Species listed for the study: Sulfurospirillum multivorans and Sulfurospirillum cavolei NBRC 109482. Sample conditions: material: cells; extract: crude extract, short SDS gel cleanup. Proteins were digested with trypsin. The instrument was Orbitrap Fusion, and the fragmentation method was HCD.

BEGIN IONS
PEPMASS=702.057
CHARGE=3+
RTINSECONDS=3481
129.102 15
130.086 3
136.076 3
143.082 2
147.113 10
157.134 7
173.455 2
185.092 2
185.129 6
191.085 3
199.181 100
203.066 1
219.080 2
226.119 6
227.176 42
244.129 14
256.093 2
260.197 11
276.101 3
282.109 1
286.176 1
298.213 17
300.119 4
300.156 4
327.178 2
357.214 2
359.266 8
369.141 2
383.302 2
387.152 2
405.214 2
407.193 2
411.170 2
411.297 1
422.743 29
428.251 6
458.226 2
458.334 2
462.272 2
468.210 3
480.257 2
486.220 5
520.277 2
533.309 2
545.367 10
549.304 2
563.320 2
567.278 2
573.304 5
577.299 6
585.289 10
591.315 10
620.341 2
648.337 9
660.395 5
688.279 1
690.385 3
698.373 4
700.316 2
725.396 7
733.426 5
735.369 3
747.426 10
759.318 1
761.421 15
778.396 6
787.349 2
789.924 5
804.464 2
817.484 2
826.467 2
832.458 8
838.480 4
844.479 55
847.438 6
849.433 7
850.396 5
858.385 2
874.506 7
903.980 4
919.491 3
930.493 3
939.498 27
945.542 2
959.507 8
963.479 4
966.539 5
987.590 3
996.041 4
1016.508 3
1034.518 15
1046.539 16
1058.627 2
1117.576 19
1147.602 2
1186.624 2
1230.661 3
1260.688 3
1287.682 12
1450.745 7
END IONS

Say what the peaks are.
y1-H2O = 129.102, y1-NH3 = 130.086, Y immonium = 136.076, y1 = 147.113, internal IA-CO = 157.134, internal PS = 185.092, internal IA = 185.129, a2 = 199.181, internal SD = 203.066, b2 = 227.176, internal DK = 244.129, y2 = 260.197, internal SDP-H2O = 282.109, internal SVV = 286.176, b3 = 298.213, internal SDP = 300.119, internal AID = 300.156, internal IDK = 357.214, y3 = 359.266, a4 = 383.302, internal SDPS = 387.152, internal YGIA = 405.214, internal DKY = 407.193, b4 = 411.297, y8(2+) = 422.743, internal AIDK = 428.251, y4 = 458.334, internal KYGI = 462.272, y9(2+) = 480.257, internal PSDSV = 486.220, internal IDKY = 520.277, y5 = 545.367, internal PSDSVV = 585.289, y6 = 660.395, y7 = 747.426, y15(2+) = 789.924, b7 = 817.484, y8-H2O = 826.467, y8 = 844.479, y16(2+) = 847.438, b8 = 874.506, y17(2+) = 903.980, y18-H2O(2+) = 930.493, y18(2+) = 939.498, y9 = 959.507, b9 = 987.590, y19(2+) = 996.041, y10 = 1046.539, b10 = 1058.627, y11 = 1117.576, y12 = 1230.661, b12 = 1260.688, y13 = 1287.682, y14 = 1450.745

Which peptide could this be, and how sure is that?
IIAIDKYGIASDPSDSVVIK (confident, 99%)

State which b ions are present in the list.
b2, b3, b4, b7, b8, b9, b10 and b12.

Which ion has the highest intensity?
That peak, m/z 199.181, is a2: the first 2 residues (II), charge 1+, minus CO.